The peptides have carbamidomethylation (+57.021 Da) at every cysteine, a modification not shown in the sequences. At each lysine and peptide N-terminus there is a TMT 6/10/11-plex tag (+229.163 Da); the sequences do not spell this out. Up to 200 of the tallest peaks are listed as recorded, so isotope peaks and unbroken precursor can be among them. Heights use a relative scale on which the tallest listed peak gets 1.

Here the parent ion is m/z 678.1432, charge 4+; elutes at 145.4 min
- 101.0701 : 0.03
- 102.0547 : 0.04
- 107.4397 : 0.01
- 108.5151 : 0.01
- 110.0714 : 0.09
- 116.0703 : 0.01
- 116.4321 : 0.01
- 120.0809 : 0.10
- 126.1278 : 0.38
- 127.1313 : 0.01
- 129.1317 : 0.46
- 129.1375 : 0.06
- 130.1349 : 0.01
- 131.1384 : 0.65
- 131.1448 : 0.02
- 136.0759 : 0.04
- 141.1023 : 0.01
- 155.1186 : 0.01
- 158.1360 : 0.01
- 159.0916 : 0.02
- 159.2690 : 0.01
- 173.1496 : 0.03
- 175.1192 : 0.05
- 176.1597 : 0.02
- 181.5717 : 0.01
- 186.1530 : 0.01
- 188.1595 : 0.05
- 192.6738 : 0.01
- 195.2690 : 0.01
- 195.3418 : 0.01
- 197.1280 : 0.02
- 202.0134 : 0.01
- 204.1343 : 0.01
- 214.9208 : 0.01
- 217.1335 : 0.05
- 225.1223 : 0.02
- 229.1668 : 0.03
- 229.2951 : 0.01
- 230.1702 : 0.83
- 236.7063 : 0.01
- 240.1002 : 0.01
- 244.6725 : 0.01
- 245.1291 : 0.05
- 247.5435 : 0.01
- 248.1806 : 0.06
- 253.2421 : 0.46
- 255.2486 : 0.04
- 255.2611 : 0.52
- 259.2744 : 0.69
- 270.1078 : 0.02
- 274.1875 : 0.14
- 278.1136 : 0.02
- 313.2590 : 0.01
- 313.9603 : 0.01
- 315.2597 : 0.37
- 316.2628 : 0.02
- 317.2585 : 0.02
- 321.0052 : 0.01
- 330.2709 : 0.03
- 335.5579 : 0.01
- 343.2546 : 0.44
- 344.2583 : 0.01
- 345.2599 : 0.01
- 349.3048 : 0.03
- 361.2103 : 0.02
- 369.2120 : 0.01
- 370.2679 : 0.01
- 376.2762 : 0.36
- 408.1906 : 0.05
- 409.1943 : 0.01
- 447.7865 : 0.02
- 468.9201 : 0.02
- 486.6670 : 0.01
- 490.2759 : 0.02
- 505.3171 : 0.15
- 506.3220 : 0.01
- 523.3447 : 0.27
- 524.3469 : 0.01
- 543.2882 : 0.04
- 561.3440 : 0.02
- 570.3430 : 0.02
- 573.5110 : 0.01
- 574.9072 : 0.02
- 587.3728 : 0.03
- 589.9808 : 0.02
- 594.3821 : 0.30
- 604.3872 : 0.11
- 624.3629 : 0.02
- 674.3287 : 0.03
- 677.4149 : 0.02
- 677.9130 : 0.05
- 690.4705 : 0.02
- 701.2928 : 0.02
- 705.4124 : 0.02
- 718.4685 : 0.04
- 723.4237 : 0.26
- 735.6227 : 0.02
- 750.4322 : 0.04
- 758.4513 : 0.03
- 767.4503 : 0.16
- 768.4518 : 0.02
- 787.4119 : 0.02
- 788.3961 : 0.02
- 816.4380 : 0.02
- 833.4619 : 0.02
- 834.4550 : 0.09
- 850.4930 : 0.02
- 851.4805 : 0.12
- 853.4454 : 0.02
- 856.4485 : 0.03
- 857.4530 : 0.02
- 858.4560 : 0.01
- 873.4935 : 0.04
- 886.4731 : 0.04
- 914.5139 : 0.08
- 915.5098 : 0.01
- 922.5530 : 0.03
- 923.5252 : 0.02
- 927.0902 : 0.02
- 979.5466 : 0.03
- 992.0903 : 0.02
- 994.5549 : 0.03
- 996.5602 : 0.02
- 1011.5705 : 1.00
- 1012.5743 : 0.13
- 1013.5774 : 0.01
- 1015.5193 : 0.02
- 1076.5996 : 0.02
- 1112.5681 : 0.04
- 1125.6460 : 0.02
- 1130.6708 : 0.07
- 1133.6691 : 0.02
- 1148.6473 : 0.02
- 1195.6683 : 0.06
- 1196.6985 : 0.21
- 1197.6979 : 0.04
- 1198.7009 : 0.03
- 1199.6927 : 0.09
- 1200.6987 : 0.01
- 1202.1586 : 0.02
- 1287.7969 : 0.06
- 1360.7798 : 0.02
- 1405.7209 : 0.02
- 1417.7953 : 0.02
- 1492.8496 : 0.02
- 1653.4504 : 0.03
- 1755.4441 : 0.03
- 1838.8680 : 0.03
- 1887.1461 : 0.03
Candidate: MKPKDPMTELQEAFK
Estimated confidence: very strong, 99%
Could also be: -
Mass error: +0.8 ppm | Intensity explained: 38% | Bonds covered: 10 of 14 | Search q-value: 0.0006 | Protein: Sulfhydryl light chain (MGAL_10B039444, A0A8B6C1S6) | Residues: 77-91 | Organism: Mytilus galloprovincialis | Measured neutral mass: 2708.544 Da | Stretches of unproven order: P3-D5, P6-M7, T8-E9
What each peak is:
mz,ion
101.07,imm(Q)
102.05,imm(E)
120.08,imm(F)
126.13,reporter
127.13,reporter
129.13,reporter
129.14,reporter
130.13,reporter
131.14,reporter
131.14,reporter
230.17,intact tag
361.21,b1
376.28,y1
523.34,y2
524.35,y2+i
570.34,internal PKD
594.38,y3
690.47,a2
705.41,y4-H2O
718.47,b2
723.42,y4
758.45,b7^2
834.46,y5-NH3
851.48,y5
873.49,b9^2
1287.80,b5
1405.72,y10-NH3

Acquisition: The sample analysed here came from Mytilus galloprovincialis. Experimental condition: run type: fraction series; material: gills; mixed conditions: control, solvent control (acetone) and TDCPP 10 µg/L at 7 and 28 days; extract: high pH reversed-phase peptide fraction; fraction: fraction 7. Enzyme used for proteolysis: trypsin. The peptides were measured on LTQ Orbitrap Elite.